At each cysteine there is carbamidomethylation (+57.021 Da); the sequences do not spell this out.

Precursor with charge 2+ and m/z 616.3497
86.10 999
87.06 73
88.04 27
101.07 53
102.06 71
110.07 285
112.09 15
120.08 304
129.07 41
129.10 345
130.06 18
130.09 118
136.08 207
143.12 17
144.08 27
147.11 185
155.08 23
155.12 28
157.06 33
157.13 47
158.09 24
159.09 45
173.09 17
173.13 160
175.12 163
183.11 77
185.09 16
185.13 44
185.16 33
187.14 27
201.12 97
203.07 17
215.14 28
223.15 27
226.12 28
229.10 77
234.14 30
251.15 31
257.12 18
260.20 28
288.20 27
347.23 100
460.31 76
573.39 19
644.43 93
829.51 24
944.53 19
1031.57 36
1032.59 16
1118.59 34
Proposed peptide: LSSDGQALLSLK
Confidence: almost certain
Alternative assignments: none in contention
Chemical formula: C53H94N14O19 | Precursor error: +2.3 ppm | Bonds covered: 10 of 11 | Precursor neutral mass: 1230.685 Da | Cleavage: one end was not made by the enzyme | Order taken from the database: G5-Q6
Matched peaks: 147.11 -> y1; 260.20 -> y2; 347.23 -> y3; 460.31 -> y4; 573.39 -> y5; 644.43 -> y6; 829.51 -> y8; 944.53 -> y9; 1031.57 -> y10; 1118.59 -> y11; 201.12 -> b2; 129.10 -> y1-H2O; 130.09 -> y1-NH3; 183.11 -> b2-H2O; 173.13 -> a2; 157.13 -> AL-CO internal; 185.13 -> AL internal; 203.07 -> SD internal; 257.12 -> GQA internal; 86.10 -> imm(L/I); 88.04 -> imm(D); 101.07 -> imm(Q)

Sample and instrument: Species of origin: Arabidopsis thaliana. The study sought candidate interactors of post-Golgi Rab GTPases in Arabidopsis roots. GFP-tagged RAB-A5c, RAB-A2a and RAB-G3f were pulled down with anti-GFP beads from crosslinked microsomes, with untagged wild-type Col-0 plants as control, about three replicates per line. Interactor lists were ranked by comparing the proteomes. Recorded for this sample: strain: Col-0; material: roots; treatment: naphthyl acetic acid; dose: 5 µM; time: 3 days after treatment (17 days growth); medium: 0.3x Murashige and Skoog, 1% sucrose, liquid; extract: anti-GFP co-immunoprecipitation of crosslinked microsomes. Proteolytic enzyme: trypsin. Measured on Q Exactive.